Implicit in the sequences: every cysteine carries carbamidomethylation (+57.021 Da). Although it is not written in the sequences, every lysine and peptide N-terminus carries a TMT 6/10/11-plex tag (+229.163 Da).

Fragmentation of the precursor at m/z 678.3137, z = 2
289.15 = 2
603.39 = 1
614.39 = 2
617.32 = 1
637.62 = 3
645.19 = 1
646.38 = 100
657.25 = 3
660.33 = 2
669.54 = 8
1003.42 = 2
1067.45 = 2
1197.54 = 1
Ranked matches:
* LCNSSM[Oxidation]ENR, 0.65
Precursor neutral mass: 1354.613 Da
Fragment annotation:
669.54  p-H2O^2+
1067.45  b7
289.15  y2
617.32  b3

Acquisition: Source species: Rattus norvegicus. Sample conditions: strain: Han Wistar (RjHan:WI); time: 12 weeks on diet; diet: CDAA and CSAA animals mixed in one TMT plex. Digestion protease: trypsin. Spectra were acquired by CID fragmentation; the instrument was Orbitrap Fusion Lumos. Fragment masses are of low resolution, good to about 0.5 m/z.